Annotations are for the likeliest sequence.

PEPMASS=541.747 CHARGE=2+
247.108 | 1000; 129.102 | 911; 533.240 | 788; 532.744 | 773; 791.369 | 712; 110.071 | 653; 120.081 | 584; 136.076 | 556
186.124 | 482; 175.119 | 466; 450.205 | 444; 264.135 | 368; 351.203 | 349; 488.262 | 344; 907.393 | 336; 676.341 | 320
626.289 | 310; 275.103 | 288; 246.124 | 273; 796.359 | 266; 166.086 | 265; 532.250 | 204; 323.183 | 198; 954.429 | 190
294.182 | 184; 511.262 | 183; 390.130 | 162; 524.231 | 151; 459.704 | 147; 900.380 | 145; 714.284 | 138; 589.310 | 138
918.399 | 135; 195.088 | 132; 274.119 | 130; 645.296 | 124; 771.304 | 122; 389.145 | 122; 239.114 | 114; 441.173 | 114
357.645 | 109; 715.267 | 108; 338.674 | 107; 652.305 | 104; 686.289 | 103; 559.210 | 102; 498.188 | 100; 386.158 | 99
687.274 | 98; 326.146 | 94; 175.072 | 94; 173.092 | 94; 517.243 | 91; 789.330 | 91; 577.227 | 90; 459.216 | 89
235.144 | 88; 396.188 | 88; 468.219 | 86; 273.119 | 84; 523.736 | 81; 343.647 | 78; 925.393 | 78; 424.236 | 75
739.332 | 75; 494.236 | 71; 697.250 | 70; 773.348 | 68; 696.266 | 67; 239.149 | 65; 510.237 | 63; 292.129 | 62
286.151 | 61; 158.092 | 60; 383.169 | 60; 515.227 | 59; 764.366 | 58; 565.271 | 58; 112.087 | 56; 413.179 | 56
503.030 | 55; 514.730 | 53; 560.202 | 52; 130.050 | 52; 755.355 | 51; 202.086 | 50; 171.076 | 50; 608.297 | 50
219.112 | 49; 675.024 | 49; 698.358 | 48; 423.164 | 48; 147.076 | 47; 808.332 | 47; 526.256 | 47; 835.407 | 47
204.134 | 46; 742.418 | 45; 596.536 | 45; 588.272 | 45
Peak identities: y1+ 166.086, y2+ 294.182, y3+ 351.203, y4+ 488.262, y5+ 589.310, y6+ 676.341, y6++ 338.674, y7+ 791.369, y7++ 396.188, y8+ 954.429, b2+ 292.129, y5-H2O++ 286.151, b2-H2O+ 274.119, b2-NH3+ 275.103, b3-H2O+ 389.145, b3-NH3+ 390.130, b5-H2O+ 577.227, b6-H2O+ 714.284, b6-NH3+ 715.267, b6-H2O++ 357.645, b7-H2O+ 771.304, b7-H2O++ 386.158, b8-NH3+ 900.380, b8-H2O++ 450.205, a2+ 264.135, precursor-H2O++ 532.744, precursor-NH3++ 533.240, internal GK 186.124, internal HG 195.088, internal TH 239.114, internal HGK 323.183, internal STH 326.146, internal STHG 383.169, internal DSTH 441.173, immonium H 110.071, immonium F 120.081, immonium Y 136.076
Interpretation: QYDSTHGKF
Estimated confidence: very high, 99%
Chemical formula: C48H67N13O16
Intensity explained: 55%
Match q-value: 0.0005
Species: Homo sapiens
Neutral mass: 1081.479 Da
Residues whose order the peaks leave open: none

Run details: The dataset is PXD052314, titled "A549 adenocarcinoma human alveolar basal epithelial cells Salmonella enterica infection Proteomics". The study covers Escherichia coli and Homo sapiens. The sample: strain: A549; material: cells. Digestion enzyme: none used. Fragmentation by HCD; spectra measured on Orbitrap Exploris 480.